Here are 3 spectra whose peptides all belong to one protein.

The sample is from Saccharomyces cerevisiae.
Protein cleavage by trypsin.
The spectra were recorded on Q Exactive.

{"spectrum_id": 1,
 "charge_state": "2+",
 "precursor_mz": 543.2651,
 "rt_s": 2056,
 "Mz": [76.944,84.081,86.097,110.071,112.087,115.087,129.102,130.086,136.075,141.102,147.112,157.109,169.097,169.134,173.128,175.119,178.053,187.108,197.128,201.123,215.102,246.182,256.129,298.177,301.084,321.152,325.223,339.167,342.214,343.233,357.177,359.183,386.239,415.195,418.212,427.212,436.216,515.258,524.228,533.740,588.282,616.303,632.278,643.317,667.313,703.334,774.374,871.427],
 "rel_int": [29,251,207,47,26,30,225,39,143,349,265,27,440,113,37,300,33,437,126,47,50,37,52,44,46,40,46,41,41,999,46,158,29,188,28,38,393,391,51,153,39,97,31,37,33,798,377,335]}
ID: DVPASTPQDR (99%)
Fragment assignments: 112.087 immonium R-NH3, 141.102 int PA-CO, 157.109 y1-H2O, 169.097 int PA, 169.134 int VP-CO, 175.119 y1, 187.108 a2, 197.128 int VP, 215.102 b2, 256.129 int PAS, 357.177 int PAST, 427.212 y8-H2O(2+), 436.216 y8(2+), 515.258 y4, 616.303 y5, 703.334 y6, 774.374 y7, 871.427 y8

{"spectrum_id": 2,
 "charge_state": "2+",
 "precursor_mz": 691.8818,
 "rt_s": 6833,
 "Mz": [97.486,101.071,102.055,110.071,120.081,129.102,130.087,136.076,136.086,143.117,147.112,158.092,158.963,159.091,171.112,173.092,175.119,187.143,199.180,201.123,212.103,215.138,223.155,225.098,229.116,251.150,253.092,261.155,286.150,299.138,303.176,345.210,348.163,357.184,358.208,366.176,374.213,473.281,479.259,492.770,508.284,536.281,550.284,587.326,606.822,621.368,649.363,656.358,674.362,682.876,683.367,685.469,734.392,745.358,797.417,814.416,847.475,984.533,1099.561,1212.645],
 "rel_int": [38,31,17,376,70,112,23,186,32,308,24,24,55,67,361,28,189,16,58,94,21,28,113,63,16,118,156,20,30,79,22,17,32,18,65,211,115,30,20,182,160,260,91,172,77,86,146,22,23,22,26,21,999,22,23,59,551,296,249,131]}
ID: AVLDHIFNVAQR (99%)
Fragment assignments: 101.071 immonium Q, 110.071 immonium H, 120.081 immonium F, 143.117 a2, 158.092 y1-NH3, 171.112 b2, 175.119 y1, 201.123 int LD-CO, 223.155 int HI-CO, 225.098 int DH-CO, 229.116 int LD, 251.150 int HI, 253.092 int DH, 286.150 y2-NH3, 303.176 y2, 357.184 y3-NH3, 366.176 int LDH, 374.213 y3, 473.281 y4, 479.259 int LDHI, 492.770 y8(2+), 508.284 a5, 536.281 b5, 550.284 y9(2+), 587.326 y5, 606.822 y10(2+), 621.368 a6, 649.363 b6, 656.358 y11(2+), 682.876 precursor-H2O(2+), 683.367 precursor-NH3(2+), 734.392 y6, 847.475 y7, 984.533 y8, 1099.561 y9, 1212.645 y10

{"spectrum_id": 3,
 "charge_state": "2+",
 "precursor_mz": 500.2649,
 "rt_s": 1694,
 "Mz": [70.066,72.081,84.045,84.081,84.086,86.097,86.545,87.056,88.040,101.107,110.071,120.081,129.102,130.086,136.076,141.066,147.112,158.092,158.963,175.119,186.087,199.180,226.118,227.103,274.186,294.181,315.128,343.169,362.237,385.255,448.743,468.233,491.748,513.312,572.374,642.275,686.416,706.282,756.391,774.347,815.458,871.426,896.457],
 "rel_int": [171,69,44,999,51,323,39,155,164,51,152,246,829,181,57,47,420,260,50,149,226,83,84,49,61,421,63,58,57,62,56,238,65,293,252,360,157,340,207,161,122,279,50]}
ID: KDNEGAPLR (99%)
Fragment assignments: 70.066 immonium P, 84.045 immonium E-H2O, 84.081 immonium K-NH3, 86.097 immonium L/I, 87.056 immonium N, 88.040 immonium D, 101.107 a1, 158.092 y1-NH3, 175.119 y1, 226.118 b2-H2O, 227.103 b2-NH3, 385.255 y3, 491.748 precursor-NH3(2+), 513.312 y5, 756.391 y7, 871.426 y8
Likely co-fragmented peptide: NAENPISKK, charge 2, m/z 500.77; its peaks: 147.112 y1, 186.087 b2, 315.128 b3, 362.237 y3, 572.374 y5, 686.416 y6, 815.458 y7

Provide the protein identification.
Protein SAN1 (SAN1, P22470).

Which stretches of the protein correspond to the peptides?
DVPASTPQDR (106-115), KDNEGAPLR (200-208), AVLDHIFNVAQR (459-470).

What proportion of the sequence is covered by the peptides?
31 out of 610 residues (5%).